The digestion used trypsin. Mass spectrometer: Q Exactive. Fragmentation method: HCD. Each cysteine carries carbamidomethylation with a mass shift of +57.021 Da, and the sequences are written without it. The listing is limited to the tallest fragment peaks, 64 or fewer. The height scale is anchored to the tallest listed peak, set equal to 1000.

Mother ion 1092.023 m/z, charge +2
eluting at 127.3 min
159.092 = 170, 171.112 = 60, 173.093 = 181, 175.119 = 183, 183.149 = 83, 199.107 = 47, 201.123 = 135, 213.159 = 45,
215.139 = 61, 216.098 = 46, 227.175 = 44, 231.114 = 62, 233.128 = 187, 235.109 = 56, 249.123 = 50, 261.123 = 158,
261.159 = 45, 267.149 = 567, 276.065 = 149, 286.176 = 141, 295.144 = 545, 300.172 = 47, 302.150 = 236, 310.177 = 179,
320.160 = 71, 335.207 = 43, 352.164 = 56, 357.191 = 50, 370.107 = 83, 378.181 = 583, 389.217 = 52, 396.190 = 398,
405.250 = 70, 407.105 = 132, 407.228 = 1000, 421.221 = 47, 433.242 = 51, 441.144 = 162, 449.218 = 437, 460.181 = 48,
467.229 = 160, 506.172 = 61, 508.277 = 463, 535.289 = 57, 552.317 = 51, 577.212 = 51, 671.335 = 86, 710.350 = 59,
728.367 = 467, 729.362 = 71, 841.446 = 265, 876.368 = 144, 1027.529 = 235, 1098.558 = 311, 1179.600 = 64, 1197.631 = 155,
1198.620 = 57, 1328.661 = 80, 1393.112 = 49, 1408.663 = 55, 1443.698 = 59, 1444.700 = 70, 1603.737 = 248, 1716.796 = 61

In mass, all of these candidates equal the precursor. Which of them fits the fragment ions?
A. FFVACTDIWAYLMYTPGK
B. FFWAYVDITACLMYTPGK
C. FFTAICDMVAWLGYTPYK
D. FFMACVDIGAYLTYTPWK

Candidate C. Matching the b and y ions to the spectrum gives 2 for A, 1 for B, 16 for C and 1 for D.

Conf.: secure, 99%
Peak assignments: 159.092 is imm. W | 171.112 is internal VA | 173.093 is internal TA | 199.107 is internal TP | 231.114 is internal MV | 233.128 is internal PY-CO | 249.123 is internal FT | 261.123 is internal PY | 267.149 is a2 | 276.065 is internal CD | 286.176 is internal TAI | 295.144 is b2 | 300.172 is internal WL | 302.150 is internal FTA-H2O | 310.177 is y2 | 320.160 is internal FTA | 357.191 is internal VAW | 378.181 is b3-H2O | 389.217 is y3-H2O | 396.190 is b3 | 407.105 is internal CDM | 407.228 is y3 | 433.242 is internal FTAI | 449.218 is b4-H2O | 467.229 is b4 | 506.172 is internal CDMV | 508.277 is y4 | 671.335 is y5 | 710.350 is y6-H2O | 728.367 is y6 | 841.446 is y7 | 1027.529 is y8 | 1098.558 is y9 | 1179.600 is y10-H2O | 1197.631 is y10 | 1328.661 is y11 | 1443.698 is y12 | 1444.700 is y12 13C | 1603.737 is y13 | 1716.796 is y14